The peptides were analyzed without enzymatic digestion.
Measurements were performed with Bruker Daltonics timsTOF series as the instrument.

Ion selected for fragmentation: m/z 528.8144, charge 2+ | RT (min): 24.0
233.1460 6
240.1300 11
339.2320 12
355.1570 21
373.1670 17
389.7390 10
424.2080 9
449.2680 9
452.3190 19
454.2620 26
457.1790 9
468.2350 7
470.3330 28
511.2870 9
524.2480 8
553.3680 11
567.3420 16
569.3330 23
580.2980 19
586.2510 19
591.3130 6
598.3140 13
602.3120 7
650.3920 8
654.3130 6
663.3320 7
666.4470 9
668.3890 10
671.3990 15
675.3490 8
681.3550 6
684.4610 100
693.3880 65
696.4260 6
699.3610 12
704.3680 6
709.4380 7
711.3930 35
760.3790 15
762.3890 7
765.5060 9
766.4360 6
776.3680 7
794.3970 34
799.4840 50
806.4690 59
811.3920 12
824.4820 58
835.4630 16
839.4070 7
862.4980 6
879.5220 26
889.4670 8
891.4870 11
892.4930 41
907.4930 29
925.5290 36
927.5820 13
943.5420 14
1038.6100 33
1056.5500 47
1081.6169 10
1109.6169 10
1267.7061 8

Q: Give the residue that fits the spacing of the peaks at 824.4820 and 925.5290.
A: For a gap of 101.0470, the match is threonine (T), with residue mass 101.0477.

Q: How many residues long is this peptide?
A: Peptide length = 9 residues.

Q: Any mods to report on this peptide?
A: None.

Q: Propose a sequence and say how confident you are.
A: EKDPKIITL
Probability: 0.99

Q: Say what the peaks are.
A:
233.1460: y2
684.4610: y6
799.4840: y7
927.5820: y8
373.1670: b3
598.3140: b5
711.3930: b6
824.4820: b7
925.5290: b8
666.4470: y6-H2O
240.1300: b2-H2O
355.1570: b3-H2O
580.2980: b5-H2O
693.3880: b6-H2O
806.4690: b7-H2O
454.2620: b8-H2O 2+
339.2320: internal PKI
452.3190: internal PKII
553.3680: internal PKIIT

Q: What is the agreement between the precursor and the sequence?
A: Theoretical m/z 528.8186; mass error -8.0 ppm.

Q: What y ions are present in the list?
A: y2, y6, y7 and y8.